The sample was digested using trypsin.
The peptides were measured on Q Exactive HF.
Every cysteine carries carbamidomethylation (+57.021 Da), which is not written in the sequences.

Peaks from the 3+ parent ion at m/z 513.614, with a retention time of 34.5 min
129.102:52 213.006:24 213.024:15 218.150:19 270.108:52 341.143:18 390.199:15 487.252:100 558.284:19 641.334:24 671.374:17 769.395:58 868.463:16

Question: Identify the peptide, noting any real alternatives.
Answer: RLNQEQVLAPGDAK
Estimated confidence: confident

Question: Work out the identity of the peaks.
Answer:
218.15  y2
390.20  y4
487.25  y5
558.28  y6
671.37  y7
641.33  b5
769.40  b6
868.46  b7
129.10  y1-H2O
270.11  int(PGD)
341.14  int(APGD)

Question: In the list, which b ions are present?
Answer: b5, b6 and b7.

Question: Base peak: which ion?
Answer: The ion y5 accounts for m/z 487.252: the last 5 residues (PGDAK), charge 1+.

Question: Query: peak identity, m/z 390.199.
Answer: The ion y4 accounts for m/z 390.199: the last 4 residues (GDAK), charge 1+.